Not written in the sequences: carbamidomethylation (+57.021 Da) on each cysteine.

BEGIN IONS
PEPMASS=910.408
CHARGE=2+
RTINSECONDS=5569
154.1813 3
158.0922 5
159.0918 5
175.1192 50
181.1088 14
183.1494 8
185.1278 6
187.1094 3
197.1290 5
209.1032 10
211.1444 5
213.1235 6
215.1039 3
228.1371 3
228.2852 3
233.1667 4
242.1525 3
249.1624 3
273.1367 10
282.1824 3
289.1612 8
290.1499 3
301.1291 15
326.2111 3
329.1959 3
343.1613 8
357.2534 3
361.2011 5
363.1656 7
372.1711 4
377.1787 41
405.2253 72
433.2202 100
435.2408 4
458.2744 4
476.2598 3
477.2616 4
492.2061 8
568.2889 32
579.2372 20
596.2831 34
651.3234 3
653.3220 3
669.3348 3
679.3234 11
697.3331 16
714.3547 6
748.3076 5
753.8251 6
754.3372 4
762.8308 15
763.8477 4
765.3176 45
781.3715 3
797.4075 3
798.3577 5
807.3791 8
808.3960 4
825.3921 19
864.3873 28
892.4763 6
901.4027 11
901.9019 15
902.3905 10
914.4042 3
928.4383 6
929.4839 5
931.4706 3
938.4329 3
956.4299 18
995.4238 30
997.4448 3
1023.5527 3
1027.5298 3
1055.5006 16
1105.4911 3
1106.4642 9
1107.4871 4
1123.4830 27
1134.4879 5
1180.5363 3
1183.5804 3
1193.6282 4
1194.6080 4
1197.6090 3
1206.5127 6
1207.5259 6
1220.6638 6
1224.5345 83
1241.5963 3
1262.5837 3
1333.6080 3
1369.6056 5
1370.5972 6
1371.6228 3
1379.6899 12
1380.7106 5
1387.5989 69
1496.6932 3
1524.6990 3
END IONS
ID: (pyro)-QIAHYTQMVWSDSDR, very high, 99%
Modified residues: cyclisation to pyroglutamate on the N-terminus
Calculated mass: 1818.7995 Da
Intensity explained: 77%
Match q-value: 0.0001
Protein: SCP-related protein (733073, Q152R4)
Measured neutral mass: 1818.801 Da
Residues the ladder does not order: Q1-I2
Matched peaks: {"158.0922": "y1-NH3", "159.0918": "Imm-W", "175.1192": "y1", "181.1088": "int(AH-CO)", "185.1278": "int(IA)", "197.1290": "a2", "209.1032": "int(AH)", "273.1367": "int(HY-CO)", "290.1499": "y2", "301.1291": "int(HY)", "377.1787": "y3", "405.2253": "a4", "433.2202": "b4", "492.2061": "y4", "568.2889": "a5", "579.2372": "y5", "596.2831": "b5", "669.3348": "a6", "679.3234": "b6-H2O", "697.3331": "b6", "753.8251": "y12-H2O++", "762.8308": "y12++", "765.3176": "y6", "798.3577": "y13++", "807.3791": "b7-H2O", "825.3921": "b7", "864.3873": "y7", "901.4027": "prec-H2O++", "901.9019": "prec-NH3++", "928.4383": "a8", "956.4299": "b8", "995.4238": "y8", "1055.5006": "b9", "1106.4642": "y9-NH3", "1123.4830": "y9", "1206.5127": "y10-H2O", "1207.5259": "y10-H2O M+1", "1224.5345": "y10", "1387.5989": "y11"}

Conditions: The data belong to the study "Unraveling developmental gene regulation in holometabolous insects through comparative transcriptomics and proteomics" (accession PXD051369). Species of origin: Bombyx mori. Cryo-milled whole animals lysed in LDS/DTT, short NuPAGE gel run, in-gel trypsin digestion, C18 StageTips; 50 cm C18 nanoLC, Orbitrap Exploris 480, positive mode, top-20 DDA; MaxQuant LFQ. Sample details: material: whole animal; time: egg, freshly laid (white); stage: egg. enzyme=trypsin. Instrument: Orbitrap Exploris 480; fragmentation: HCD.